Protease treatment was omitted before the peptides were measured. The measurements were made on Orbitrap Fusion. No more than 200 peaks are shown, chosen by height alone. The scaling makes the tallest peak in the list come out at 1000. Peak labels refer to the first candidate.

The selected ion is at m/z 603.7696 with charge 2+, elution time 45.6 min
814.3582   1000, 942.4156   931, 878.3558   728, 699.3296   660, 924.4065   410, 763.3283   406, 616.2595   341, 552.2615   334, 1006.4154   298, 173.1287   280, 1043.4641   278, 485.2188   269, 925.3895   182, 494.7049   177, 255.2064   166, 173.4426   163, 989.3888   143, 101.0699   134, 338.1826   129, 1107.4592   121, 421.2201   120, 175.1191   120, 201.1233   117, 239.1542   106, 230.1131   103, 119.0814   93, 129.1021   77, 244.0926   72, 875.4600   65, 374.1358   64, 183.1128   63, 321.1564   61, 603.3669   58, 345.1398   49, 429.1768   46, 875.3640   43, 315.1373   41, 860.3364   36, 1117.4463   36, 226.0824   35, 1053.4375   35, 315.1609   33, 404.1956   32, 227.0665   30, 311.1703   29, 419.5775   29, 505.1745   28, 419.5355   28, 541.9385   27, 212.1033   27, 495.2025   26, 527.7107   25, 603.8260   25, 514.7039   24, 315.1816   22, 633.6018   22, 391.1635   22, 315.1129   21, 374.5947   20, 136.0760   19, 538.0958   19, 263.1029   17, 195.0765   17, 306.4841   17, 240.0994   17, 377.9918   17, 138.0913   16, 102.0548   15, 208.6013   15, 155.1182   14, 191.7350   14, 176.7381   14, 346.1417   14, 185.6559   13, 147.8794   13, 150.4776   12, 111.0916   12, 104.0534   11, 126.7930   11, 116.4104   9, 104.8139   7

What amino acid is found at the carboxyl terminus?
R, that is, arginine.

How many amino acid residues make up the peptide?
9 residues.

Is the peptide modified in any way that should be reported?
Yes, list oxidation on M7.

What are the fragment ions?
y1 at 175.1191 | y2 at 338.1826 | y3 at 485.2188 | y4 at 616.2595 | y5 at 763.3283 | y6 at 878.3558 | y7 at 1006.4154 | y8 at 1107.4592 | b2 at 201.1233 | y2-NH3 at 321.1564 | y3-CH4SO at 421.2201 | y4-CH4SO at 552.2615 | y5-CH4SO at 699.3296 | y6-CH4SO at 814.3582 | y7-CH4SO at 942.4156 | y7-NH3 at 989.3888 | y7-H2O 2+ at 494.7049 | y8-CH4SO at 1043.4641 | b2-H2O at 183.1128 | b3-H2O at 311.1703 | a2 at 173.1287 | internal TQD at 345.1398 | internal QDF at 391.1635 | immonium Q at 101.0699 | immonium M at 104.0534 | immonium Y at 136.0760 | internal TQD M+1 at 346.1417 | y7-H2O 2+ M+1 at 495.2025

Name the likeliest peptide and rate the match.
{"VTQDFMM[+15.9949]YR": 0.98}